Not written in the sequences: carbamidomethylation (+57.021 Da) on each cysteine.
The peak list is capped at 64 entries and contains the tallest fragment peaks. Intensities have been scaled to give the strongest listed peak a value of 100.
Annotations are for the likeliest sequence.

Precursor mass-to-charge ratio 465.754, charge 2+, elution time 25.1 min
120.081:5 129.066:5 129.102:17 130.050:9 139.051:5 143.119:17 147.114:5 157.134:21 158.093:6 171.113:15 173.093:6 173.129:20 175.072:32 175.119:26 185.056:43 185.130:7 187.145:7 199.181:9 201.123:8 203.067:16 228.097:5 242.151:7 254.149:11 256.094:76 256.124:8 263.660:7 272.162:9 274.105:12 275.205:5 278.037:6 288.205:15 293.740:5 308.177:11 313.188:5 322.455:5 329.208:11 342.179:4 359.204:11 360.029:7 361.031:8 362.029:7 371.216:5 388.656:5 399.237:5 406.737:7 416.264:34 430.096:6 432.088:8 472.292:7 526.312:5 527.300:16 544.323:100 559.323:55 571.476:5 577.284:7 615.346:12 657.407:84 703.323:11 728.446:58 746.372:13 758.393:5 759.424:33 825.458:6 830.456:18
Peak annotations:
544.32	y4
657.41	y5
256.09	b3-H2O
728.45	y6
185.06	b2-H2O
416.26	y3
175.07	a2
175.12	y1
157.13	internal AL-CO
203.07	b2
527.30	y4-NH3
288.21	y2
274.11	b3
254.15	internal SAL-H2O
329.21	y5++
272.16	internal SAL
185.13	internal AL
242.15	internal LQ
158.09	y1-NH3
399.24	y3-NH3
526.31	y4-H2O
313.19	internal ALQ
Suggested sequence: DSALQQLR
Est. probability: 0.99
PTMs: none
Theoretical neutral mass: 929.4930 Da
Bonds covered: 6 of 7
From protein: Centrosomal protein of 85 kDa (CEP85, Q6P2H3)
Residues: 622-629
Taxon: Homo sapiens

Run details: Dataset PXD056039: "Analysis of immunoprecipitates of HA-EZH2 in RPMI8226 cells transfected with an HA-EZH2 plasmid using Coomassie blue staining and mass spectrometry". Source organism: Homo sapiens. Anti-HA immunoprecipitation from HA-EZH2-transfected RPMI8226 cells; SDS-PAGE, Coomassie-stained bands excised, reduced/alkylated, trypsin digested; nano-LC-MS/MS on LTQ Orbitrap with 1100 HPLC. Experimental condition: strain: RPMI8226; material: myeloma cell line immunoprecipitate; genotype: transfected with HA-EZH2 plasmid; treatment: anti-HA immunoprecipitation (bait HA-EZH2); extract: anti-HA immunoprecipitate, SDS-PAGE gel band, trypsin digest. The proteins had been digested by trypsin. Instrument: LTQ Orbitrap (fragmentation by HCD).